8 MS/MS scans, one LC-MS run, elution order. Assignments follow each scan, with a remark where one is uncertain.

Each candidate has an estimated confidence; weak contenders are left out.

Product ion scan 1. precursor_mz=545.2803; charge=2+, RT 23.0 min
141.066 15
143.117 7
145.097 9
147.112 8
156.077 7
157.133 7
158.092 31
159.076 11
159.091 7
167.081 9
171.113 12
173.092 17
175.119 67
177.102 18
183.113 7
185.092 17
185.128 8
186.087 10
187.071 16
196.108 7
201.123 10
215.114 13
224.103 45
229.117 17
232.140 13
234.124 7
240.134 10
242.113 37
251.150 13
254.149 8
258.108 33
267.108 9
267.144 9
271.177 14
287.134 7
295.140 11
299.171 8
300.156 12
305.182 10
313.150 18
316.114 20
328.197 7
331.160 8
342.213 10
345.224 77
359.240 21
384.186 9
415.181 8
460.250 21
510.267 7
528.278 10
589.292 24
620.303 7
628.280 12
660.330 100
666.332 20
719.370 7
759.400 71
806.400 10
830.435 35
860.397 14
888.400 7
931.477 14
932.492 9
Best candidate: AETKAEDVAR
Confidence in the match: fair
Fragment matches: 158.092 (y1-NH3); 173.092 (a2); 175.119 (y1); 316.114 (int(AED)); 328.197 (y3-NH3); 345.224 (y3); 415.181 (int(AEDV)); 460.250 (y4); 589.292 (y5); 660.330 (y6)

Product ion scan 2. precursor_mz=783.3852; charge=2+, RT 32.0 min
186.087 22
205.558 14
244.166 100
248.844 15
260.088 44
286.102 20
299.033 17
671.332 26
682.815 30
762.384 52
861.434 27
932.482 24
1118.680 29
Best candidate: DGSMAVGQVSFKDPK
Confidence in the match: tentative
Fragment matches: 244.166 (y2); 260.088 (b3)

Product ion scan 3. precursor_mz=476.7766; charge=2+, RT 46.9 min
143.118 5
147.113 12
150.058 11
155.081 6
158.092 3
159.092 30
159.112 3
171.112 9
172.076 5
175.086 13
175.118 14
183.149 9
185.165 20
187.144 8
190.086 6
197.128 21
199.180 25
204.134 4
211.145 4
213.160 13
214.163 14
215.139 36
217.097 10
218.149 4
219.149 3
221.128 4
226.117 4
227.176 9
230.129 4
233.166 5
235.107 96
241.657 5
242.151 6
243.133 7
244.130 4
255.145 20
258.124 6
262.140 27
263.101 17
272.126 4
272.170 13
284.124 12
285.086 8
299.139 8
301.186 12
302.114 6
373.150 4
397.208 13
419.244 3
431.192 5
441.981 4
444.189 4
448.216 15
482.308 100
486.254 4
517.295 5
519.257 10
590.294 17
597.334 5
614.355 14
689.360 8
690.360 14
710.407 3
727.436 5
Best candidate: ELLDPLPR
Confidence in the match: fair
Fragment matches: 158.092 (y1-NH3); 175.118 (y1); 215.139 (a2); 241.657 (y4++); 243.133 (b2); 255.145 (y2-NH3); 272.170 (y2); 482.308 (y4); 597.334 (y5)

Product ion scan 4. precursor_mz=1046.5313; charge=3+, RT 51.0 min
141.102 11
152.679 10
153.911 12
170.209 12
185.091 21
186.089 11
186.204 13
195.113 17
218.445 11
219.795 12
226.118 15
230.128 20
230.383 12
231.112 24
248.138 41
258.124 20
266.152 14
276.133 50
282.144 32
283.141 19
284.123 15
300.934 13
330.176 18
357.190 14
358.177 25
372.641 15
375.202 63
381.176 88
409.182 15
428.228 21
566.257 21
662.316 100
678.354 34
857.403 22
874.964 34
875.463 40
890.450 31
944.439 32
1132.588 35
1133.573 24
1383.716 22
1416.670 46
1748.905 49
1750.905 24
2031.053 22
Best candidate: QFVAPPSPPADPANPPATHIEIEQTGTGGIK
Confidence in the match: tentative
Fragment matches: 248.138 (a2); 258.124 (b2-H2O); 266.152 (int(APP)); 276.133 (b2); 282.144 (int(PPS)); 283.141 (int(PAN)); 284.123 (int(PAD)); 357.190 (b3-H2O); 358.177 (b3-NH3); 375.202 (b3); 381.176 (int(PPAD)); 428.228 (b4-H2O); 566.257 (int(PADPAN)); 874.964 (y17++); 875.463 (y17++ 13C); 890.450 (y9); 1132.588 (y11); 1748.905 (y17); 2031.053 (y20)

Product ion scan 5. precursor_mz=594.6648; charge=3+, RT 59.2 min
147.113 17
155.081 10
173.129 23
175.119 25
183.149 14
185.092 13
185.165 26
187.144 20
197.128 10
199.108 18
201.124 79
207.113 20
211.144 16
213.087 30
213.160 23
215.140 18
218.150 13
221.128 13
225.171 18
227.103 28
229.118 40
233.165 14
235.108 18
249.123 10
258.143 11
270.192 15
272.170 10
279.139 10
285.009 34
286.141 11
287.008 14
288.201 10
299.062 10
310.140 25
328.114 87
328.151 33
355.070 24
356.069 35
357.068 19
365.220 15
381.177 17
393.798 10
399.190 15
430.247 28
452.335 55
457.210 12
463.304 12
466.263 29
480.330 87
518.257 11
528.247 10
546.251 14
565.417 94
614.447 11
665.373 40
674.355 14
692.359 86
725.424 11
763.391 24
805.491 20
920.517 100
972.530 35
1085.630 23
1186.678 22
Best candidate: unassigned

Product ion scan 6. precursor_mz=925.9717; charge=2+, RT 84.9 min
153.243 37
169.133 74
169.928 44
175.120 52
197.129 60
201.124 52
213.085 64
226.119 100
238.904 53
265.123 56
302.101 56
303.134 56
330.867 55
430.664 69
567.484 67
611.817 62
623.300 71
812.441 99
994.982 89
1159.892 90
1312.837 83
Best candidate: none found

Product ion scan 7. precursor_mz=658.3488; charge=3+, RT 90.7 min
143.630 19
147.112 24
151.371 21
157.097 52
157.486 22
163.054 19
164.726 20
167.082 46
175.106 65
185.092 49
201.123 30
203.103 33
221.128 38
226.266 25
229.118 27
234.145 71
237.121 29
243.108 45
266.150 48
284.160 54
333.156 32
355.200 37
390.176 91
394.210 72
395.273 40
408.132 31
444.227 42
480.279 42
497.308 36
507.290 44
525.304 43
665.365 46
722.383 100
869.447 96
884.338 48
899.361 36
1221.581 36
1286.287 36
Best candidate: TTPSVAGIIYTFGGQFVSK
Confidence in the match: good
Precursor error: -3.0 ppm
Backbone bonds with an ion: 7 of 18
Fragment matches: 147.112 (y1); 175.106 (a2); 185.092 (b2-H2O); 203.103 (b2); 234.145 (y2); 243.108 (int(GGQ)); 266.150 (int(PSV-H2O)); 284.160 (int(PSV)); 333.156 (int(GQF)); 355.200 (int(PSVA)); 390.176 (int(FGGQ)); 480.279 (y4); 525.304 (int(PSVAGI)); 665.365 (y6); 722.383 (y7); 869.447 (y8)

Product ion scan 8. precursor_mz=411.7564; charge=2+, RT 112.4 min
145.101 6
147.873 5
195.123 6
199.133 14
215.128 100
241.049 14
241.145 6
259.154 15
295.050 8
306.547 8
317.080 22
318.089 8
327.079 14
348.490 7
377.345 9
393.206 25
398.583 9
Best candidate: unidentified

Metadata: The origin of the sample is Madurella mycetomatis. Conditions of this sample: strain: MM55; material: mycelia; treatment: iron limitation; time: 7 days; medium: iron-deplete yeast nitrogen base with glucose and glutamine, pH 6.5; extract: SDS lysate, FASP tryptic digest. The sample was digested using trypsin. Fragment spectra were generated by HCD and measured on Q Exactive.